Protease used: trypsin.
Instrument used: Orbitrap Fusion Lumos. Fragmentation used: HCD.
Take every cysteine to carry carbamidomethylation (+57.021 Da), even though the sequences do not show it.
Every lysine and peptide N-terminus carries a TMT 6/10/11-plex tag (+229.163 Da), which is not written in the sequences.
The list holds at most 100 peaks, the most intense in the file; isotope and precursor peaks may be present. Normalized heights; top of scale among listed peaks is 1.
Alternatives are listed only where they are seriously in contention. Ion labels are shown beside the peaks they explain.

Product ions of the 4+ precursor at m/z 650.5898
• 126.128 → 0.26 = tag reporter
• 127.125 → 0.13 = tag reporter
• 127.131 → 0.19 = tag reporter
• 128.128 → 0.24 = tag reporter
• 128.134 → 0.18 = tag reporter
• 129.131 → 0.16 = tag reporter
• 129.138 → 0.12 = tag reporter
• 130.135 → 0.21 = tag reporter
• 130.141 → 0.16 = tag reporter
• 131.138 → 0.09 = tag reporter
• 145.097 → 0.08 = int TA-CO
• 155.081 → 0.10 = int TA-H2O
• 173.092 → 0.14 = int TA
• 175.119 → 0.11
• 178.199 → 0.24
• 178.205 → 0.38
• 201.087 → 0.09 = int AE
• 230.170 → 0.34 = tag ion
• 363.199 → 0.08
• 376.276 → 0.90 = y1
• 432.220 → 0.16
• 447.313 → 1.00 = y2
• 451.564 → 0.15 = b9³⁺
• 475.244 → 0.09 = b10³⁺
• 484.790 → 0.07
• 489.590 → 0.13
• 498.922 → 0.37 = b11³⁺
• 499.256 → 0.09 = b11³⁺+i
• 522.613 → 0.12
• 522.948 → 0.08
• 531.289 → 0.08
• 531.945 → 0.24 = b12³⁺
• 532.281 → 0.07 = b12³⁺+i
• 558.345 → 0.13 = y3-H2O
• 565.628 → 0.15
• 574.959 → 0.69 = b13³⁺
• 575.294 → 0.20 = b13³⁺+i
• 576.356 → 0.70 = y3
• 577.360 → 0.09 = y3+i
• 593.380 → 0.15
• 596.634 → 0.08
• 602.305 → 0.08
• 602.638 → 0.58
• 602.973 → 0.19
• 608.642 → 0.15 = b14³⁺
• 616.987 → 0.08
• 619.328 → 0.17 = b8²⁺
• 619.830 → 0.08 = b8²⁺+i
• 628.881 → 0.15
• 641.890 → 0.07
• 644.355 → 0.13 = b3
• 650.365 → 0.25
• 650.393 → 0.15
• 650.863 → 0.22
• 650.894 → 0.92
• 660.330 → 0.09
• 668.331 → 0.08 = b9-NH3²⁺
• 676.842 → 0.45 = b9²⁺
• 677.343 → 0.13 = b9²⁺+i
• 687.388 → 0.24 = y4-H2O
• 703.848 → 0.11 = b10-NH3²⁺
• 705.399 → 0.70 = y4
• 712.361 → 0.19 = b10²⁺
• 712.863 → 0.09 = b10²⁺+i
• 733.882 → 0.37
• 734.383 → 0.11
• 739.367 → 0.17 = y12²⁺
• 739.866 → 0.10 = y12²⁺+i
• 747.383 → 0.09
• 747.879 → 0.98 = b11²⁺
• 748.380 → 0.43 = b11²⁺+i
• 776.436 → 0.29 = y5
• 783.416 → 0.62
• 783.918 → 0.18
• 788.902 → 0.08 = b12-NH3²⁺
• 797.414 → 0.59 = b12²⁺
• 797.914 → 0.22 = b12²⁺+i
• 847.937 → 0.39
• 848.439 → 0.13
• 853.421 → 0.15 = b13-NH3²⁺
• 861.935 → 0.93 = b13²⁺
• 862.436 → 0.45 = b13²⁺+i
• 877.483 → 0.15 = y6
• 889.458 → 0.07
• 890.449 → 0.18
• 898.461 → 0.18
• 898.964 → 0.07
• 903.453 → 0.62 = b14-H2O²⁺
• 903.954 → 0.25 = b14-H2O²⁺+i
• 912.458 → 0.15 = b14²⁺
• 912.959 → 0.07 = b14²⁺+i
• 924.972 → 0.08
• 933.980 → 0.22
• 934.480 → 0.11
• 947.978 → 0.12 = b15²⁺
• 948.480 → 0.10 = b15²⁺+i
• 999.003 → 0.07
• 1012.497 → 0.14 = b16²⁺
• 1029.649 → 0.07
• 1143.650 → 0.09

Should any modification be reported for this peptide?
Negative.

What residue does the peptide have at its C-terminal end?
Lysine (K).

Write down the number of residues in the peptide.
It contains 19 residues.

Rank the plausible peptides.
REEQPPRDDAAVETAEEAK
Est. probability: 99%

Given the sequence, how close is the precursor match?
+0.4 ppm, based on a calculated m/z of 650.5896.

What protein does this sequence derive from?
Biogenesis of lysosome-related organelles complex 1 subunit 2 (Bloc1s2, Q9CWG9), residues 13 to 31.